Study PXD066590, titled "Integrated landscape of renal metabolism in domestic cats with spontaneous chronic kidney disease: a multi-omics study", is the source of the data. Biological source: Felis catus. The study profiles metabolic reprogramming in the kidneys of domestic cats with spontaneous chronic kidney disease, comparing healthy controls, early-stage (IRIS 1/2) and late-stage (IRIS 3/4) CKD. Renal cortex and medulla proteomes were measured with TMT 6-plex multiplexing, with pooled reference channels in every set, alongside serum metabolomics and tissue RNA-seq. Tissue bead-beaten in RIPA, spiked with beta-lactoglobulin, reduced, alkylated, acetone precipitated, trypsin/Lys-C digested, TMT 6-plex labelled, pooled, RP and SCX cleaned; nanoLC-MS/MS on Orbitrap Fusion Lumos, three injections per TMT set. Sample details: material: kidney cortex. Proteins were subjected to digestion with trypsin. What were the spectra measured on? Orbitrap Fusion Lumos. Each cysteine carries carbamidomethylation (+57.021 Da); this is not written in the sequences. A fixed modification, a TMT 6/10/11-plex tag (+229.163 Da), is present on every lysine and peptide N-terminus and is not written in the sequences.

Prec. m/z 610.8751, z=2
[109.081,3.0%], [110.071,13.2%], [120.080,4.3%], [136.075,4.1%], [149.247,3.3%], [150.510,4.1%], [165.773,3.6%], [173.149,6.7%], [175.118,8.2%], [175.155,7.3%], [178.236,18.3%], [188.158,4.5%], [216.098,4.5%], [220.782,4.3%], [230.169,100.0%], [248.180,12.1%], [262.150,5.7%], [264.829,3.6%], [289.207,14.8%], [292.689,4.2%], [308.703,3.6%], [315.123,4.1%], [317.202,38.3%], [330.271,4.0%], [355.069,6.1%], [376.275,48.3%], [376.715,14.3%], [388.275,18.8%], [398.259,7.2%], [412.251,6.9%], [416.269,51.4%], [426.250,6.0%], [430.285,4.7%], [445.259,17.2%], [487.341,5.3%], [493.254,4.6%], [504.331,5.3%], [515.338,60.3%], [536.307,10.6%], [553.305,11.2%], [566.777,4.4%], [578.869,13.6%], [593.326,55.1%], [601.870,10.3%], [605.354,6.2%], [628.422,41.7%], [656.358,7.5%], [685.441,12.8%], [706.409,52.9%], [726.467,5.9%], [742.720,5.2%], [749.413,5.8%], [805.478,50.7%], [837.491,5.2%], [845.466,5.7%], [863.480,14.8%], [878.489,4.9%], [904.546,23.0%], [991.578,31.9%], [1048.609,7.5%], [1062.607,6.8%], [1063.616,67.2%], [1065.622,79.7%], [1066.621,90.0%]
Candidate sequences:
#1 SVVGLCK: likely
#2 SVGVLCK: long shot
Measured neutral mass: 1219.736 Da
What each peak is, assuming the first: 230.169 [intact tag], 289.207 [a(1)], 317.202 [b(1)], 376.275 [y(1)], 388.275 [a(2)], 398.259 [b(2)-H2O], 416.269 [b(2)], 487.341 [a(3)], 515.338 [b(3)], 536.307 [y(2)], 601.870 [precursor-H2O²⁺], 685.441 [b(5)], 706.409 [y(4)], 805.478 [y(5)], 845.466 [b(6)], 904.546 [y(6)]